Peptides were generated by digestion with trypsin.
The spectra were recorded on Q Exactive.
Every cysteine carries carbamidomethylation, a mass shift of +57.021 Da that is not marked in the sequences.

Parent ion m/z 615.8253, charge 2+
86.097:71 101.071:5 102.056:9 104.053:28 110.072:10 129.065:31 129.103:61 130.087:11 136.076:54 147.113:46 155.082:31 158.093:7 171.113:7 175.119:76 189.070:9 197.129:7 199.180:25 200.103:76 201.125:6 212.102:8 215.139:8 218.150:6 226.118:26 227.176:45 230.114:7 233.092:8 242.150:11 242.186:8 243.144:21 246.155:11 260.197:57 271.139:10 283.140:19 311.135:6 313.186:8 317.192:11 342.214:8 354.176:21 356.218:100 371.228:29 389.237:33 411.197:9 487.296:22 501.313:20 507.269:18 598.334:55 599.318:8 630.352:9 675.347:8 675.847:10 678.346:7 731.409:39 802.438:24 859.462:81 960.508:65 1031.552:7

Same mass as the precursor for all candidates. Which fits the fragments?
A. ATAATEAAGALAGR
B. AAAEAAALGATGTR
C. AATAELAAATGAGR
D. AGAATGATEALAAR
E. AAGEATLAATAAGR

Option D.

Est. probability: 99%
Peak assignments: 859.462 y9+, 175.119 y1+, 200.103 b3+, 86.097 L/I immonium, 960.508 y10+, 731.409 y7+, 129.065 b2+, 802.438 y8+, 243.144 a4+, 354.176 b5-H2O+, 501.313 y5+, 507.269 y11-H2O++, 246.155 y2+, 317.192 y3+, 271.139 b4+, 411.197 b6-H2O+, 630.352 y6+, 102.056 E immonium, 212.102 internal ATG-H2O, 230.114 internal ATG, 1031.552 y11+, 158.093 y1-NH3+, 101.071 a2+